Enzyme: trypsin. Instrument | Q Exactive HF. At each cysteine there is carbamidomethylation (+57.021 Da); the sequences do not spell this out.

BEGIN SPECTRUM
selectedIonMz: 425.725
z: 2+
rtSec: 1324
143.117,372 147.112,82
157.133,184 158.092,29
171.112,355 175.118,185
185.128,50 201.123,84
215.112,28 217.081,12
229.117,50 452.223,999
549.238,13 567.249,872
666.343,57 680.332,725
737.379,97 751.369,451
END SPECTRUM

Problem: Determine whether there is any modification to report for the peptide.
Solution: Yes, it carries deamidation on N4.

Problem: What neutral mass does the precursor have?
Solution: It is 849.435 Da, since (m/z − 1.00728) × 2 gives that value.

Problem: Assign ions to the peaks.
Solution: 175.12 (y1), 452.22 (y4), 567.25 (y5), 680.33 (y6), 751.37 (y7), 171.11 (b2), 158.09 (y1-NH3), 215.11 (y2-NH3), 143.12 (a2), 157.13 (AI-CO internal), 185.13 (AI internal), 201.12 (IN[Deamidated]-CO internal), 229.12 (IN[Deamidated] internal)

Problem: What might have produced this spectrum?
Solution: VAIN[Deamidated]GYGR [99%]

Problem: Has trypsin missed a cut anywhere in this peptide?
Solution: No site was missed.

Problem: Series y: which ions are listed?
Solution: y1, y4, y5, y6 and y7.

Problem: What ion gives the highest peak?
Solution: It is y4 at m/z 452.223: the last 4 residues (GYGR), charge 1+.

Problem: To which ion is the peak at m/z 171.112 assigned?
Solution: That peak, m/z 171.112, is b2: the first 2 residues (VA), charge 1+.